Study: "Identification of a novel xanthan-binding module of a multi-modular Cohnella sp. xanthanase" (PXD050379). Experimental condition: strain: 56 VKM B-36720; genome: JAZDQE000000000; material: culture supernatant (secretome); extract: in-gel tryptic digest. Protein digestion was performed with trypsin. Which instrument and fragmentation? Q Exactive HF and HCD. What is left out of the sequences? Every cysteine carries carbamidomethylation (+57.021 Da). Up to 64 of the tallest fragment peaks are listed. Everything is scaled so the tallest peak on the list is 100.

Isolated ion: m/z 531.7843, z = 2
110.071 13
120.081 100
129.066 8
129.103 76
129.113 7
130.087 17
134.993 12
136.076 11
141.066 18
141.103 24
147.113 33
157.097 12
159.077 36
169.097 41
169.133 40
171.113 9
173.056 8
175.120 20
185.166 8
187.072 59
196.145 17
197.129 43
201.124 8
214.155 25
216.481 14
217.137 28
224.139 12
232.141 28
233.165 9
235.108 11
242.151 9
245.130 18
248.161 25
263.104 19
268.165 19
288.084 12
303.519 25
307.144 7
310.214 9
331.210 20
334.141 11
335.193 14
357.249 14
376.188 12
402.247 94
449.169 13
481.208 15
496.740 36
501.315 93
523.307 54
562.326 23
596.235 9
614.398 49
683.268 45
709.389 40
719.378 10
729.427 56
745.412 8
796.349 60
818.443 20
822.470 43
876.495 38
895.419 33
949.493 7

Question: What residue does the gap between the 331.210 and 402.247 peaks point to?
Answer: The peaks are 71.037 apart, matching alanine (A) with residue mass 71.037.

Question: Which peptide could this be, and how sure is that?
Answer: GEFDLVAVGR
Probability correct: 99%

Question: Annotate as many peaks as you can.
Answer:
ion	m/z
imm. F	120.081
imm. R	129.113
a2	159.077
y1	175.120
b2	187.072
y2	232.141
y3	331.210
b3	334.141
internal-FDL	376.188
y4	402.247
b4	449.169
y5	501.315
y6	614.398
y7	729.427
y8	876.495